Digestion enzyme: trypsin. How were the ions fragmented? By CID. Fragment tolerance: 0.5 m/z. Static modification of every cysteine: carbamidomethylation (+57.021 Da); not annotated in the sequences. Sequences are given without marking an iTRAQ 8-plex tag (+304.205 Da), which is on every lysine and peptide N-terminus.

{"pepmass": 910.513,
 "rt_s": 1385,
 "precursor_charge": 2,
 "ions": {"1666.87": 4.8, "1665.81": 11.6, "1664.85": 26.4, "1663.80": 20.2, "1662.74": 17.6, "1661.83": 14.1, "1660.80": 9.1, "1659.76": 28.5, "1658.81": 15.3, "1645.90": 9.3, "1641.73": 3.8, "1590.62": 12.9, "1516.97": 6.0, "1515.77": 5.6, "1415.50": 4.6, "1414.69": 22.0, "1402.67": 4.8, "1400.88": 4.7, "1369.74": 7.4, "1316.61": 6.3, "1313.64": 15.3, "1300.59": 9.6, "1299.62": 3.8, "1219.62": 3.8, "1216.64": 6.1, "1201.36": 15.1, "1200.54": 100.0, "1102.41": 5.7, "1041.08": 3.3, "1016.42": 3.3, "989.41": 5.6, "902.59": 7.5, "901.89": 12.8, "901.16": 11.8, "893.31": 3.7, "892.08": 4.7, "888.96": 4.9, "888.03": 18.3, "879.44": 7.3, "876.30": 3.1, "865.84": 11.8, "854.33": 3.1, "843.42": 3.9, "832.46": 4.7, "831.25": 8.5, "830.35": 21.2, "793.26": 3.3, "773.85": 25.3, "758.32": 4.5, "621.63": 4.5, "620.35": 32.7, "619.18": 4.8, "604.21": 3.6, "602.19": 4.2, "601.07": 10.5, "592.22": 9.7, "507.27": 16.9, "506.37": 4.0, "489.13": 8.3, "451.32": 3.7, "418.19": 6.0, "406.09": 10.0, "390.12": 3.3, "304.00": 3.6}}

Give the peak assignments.
604.21: y5; 902.59: y8 +ALN; 1016.42: y9 +N; 1200.54: y11 +PS; 601.07: y11(2+); 1313.64: y12 +L; 1414.69: y13 +T; 406.09: b1 +T; 507.27: b2 +T; 620.35: b3 +L; 989.41: b7; 1216.64: b9 +LN; 1645.90: b13; 489.13: b2-18; 1316.61: a10; 1201.36: y11+i; 1415.50: y13+i

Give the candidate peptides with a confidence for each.
TTLPSNALNQLTSR [99%]

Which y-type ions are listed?
y5, y8, y9, y11, y12 and y13.